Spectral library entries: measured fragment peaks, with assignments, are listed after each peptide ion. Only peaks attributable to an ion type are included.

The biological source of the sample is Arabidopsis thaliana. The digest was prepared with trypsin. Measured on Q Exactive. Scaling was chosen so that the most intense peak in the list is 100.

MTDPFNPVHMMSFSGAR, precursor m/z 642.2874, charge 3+
175.12	29	y_1
205.10	61	a_2
215.08	20	b_2-18
233.10	35	b_2
330.11	30	b_3-18
348.12	14	b_3
359.17	61	int PFN
474.20	11	int DPFN
512.23	41	y_9^2+
526.58	24	y_14^3+
610.28	44	y_11^2+
667.31	40	y_12^2+
740.84	22	y_13^2+
755.35	59	y_7
789.37	100	y_14^2+
846.88	20	y_15^2+
886.39	61	y_8
1023.44	85	y_9
1122.51	14	y_10
1219.57	82	y_11
1333.60	13	y_12
Match confidence: firm, 99%

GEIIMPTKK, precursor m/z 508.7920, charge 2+
74.06	5	imm T
84.04	11	imm E-18
84.08	21	imm K-17
86.10	100	imm L/I
129.10	88	y_1-18
130.09	7	y_1-17
147.11	13	y_1
159.08	13	a_2
187.07	12	b_2
275.21	5	y_2
300.15	13	b_3
327.20	6	int PTK
473.30	20	y_4
604.35	22	y_5
717.43	11	y_6
Match confidence: firm, 99%

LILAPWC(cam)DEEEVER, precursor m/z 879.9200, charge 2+
175.12	11	y_1
199.18	45	a_2
227.17	60	b_2
256.14	7	int PW-28
284.14	6	int PW
298.21	10	int ILA
340.26	38	b_3
383.30	5	a_4
411.29	10	b_4
626.25	8	y_9^2+
674.77	52	y_10^2+
710.29	7	y_11^2+
790.35	10	y_6
905.39	11	y_7
1065.41	24	y_8
1251.49	15	y_9
1348.54	100	y_10
1419.59	15	y_11
1532.65	14	y_12
Match confidence: firm, 99%

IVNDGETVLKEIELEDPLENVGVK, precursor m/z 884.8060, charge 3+
185.16	83	a_2
201.12	7	int TV
213.16	43	b_2
214.12	6	int VN
215.14	10	int EI-28
230.08	10	int ND
243.13	12	int EI
303.20	13	y_3
327.20	7	b_3
340.19	6	int PLE
357.18	11	int LEN
358.16	8	int LED
402.27	6	y_4
416.14	8	int NDGE
428.25	25	y_8^2+
454.22	6	int PLEN
516.31	16	y_5
645.35	14	y_6
712.31	6	b_7-17
729.34	9	b_7
758.43	11	y_7
855.49	100	y_8
941.49	9	b_9
970.51	47	y_9
1099.56	31	y_10
1163.60	7	y_21^2+
1198.62	13	b_11
1211.64	7	y_22-18^2+
1212.63	18	y_11
1220.62	28	y_22^2+
1311.70	6	b_12
1341.68	22	y_12
1583.80	8	y_14
1825.01	6	y_16
Match confidence: firm, 99%